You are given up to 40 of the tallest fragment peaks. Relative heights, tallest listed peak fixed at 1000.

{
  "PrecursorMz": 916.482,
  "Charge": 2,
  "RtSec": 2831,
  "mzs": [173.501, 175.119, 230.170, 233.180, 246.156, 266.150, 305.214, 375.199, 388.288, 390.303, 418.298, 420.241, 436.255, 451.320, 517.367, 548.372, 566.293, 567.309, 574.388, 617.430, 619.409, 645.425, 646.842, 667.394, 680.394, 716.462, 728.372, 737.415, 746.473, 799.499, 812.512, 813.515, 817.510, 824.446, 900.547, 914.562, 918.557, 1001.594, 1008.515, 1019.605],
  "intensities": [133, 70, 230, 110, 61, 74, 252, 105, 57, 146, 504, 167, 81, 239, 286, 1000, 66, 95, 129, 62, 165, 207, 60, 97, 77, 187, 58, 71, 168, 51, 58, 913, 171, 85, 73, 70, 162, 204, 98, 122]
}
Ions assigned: 451.320 is y1 +K[TMTpro] | 667.394 is y3 +SE | 1008.515 is y6 +PED | 420.241 is b1 +[TMTpro]-D | 567.309 is b2 +F | 680.394 is b3 +L | 737.415 is b4 +G | 824.446 is b5 +S | 305.214 is intact tag
Potential peptides:
* [TMTpro]-DFLGSPEDSEK[TMTpro], probable, 90%
Modifications: a TMTpro tag on the N-terminus and a TMTpro tag on K11
Chemical formula: C68[13C]14H128N14[15N]4O28
Intensity explained: 17%
Bond coverage: 7 of 10
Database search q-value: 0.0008
Protein: Lethal(2) giant larvae protein homolog 1 (Llgl1, G3V6I1)
Precursor neutral mass: 1830.949 Da
Probable second peptide in the scan: [TMTpro]-LVGATATTPPAPK[TMTpro] (2+, m/z 916.56): 517.367 is b2 | 548.372 is y2 | 574.388 is b3 | 619.409 is y3 | 645.425 is b4 | 716.462 is y4 | 746.473 is b5 | 813.515 is y5 | 817.510 is b6 | 914.562 is y6 | 918.557 is b7 | 1019.605 is b8

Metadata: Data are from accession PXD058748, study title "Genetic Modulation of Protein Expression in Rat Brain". In terms of species, the sample is from Rattus norvegicus. Recorded for this sample: material: whole brain. Enzymatic digestion was performed using trypsin. Instrument: Orbitrap Fusion, HCD.